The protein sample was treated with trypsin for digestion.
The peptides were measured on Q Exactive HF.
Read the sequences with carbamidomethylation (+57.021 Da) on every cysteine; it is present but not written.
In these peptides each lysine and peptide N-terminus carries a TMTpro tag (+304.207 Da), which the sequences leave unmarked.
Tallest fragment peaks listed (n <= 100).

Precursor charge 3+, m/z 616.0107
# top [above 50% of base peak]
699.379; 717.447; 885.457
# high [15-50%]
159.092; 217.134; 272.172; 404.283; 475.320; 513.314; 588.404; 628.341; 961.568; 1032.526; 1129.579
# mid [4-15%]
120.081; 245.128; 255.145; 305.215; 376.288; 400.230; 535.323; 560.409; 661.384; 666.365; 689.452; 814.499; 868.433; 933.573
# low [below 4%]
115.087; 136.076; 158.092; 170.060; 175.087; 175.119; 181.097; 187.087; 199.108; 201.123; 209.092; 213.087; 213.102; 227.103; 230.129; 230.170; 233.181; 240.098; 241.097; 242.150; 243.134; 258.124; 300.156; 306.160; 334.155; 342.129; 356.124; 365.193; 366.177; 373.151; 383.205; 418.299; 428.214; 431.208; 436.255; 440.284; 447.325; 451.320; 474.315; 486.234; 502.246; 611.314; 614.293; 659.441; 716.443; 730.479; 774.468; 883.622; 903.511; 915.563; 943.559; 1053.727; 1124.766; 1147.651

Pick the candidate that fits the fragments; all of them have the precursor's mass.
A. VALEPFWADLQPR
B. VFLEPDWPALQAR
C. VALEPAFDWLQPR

A

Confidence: 99%
Fragment annotation:
175.119  y1
272.172  y2
400.230  y3
513.314  y4
628.341  y5
699.379  y6
885.457  y7
1032.526  y8
1129.579  y9
404.283  b1
475.320  b2
588.404  b3
717.447  b4
814.499  b5
961.568  b6
1147.651  b7
158.092  y1-17
255.145  y2-17
383.205  y3-17
611.314  y5-17
306.160  y5-17^2+
868.433  y7-17
943.559  b6-18
376.288  a1
447.325  a2
560.409  a3
689.452  a4
933.573  a6
199.108  int. EP-28
209.092  int. EP-18
217.134  int. PF-28
227.103  int. EP
230.129  int. WA-28
242.150  int. LQ
243.134  int. LE
245.128  int. PF
258.124  int. WA
300.156  int. ADL
334.155  int. FW
373.151  int. WAD
428.214  int. ADLQ
431.208  int. PFW
486.234  int. WADL
502.246  int. PFWA
120.081  imm(F)
159.092  imm(W)
305.215  tag ion